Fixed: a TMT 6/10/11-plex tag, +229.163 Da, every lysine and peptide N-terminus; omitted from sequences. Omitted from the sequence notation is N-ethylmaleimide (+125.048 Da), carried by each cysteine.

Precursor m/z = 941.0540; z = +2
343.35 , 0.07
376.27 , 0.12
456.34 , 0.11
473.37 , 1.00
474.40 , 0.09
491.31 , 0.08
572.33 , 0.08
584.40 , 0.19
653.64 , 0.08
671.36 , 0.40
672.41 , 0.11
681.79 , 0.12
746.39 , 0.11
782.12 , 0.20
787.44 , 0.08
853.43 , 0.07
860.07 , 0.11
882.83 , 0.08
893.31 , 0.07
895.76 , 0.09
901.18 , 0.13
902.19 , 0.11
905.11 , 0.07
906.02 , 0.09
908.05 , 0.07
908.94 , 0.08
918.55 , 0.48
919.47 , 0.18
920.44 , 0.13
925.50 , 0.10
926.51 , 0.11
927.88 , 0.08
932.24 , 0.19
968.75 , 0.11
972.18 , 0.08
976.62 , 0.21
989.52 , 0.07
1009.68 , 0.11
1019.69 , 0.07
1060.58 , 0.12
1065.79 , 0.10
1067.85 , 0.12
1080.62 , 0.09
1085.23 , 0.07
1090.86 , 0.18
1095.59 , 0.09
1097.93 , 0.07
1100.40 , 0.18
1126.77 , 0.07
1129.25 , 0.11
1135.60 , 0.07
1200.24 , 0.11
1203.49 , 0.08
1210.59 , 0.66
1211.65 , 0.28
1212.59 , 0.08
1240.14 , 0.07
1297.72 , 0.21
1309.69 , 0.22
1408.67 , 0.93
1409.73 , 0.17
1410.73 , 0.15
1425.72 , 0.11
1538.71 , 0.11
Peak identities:
- 376.27: y1 +K
- 473.37: y2 +P
- 572.33: y3 +V
- 1297.72: y9
- 1425.72: y10 +Q
- 1538.71: y11 +L
- 343.35: b1 +L
- 456.34: b2 +L
- 584.40: b3 +Q
- 1095.59: b7
- 1309.69: b9 +DV
- 1408.67: b10 +V
- 671.36: b4 or y4
- 1210.59: y8 or b8
- 932.24: parent-H2O++
- 474.40: y2 M+1
- 1409.73: b10 M+1
ID: LLQSPCVDVVPK
Confidence in the match: 99%
Close rivals: n/a
Modifications: only the fixed ones
Elemental formula: C80[13C]8H147N17[15N]2O23S
Calculated mass: 1880.0847 Da
Precursor mass error: +4.6 ppm
Cleavages seen: 7 of 11

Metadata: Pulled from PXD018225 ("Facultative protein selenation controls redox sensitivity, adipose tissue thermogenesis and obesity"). Sample species: Mus musculus. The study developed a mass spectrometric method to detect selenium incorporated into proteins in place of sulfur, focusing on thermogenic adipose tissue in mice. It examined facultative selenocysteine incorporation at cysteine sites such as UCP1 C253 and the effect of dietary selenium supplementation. Proteins were subjected to digestion with trypsin. Instrument = LTQ Orbitrap Velos; fragmentation = CID. Fragment tolerance: 0.5 m/z.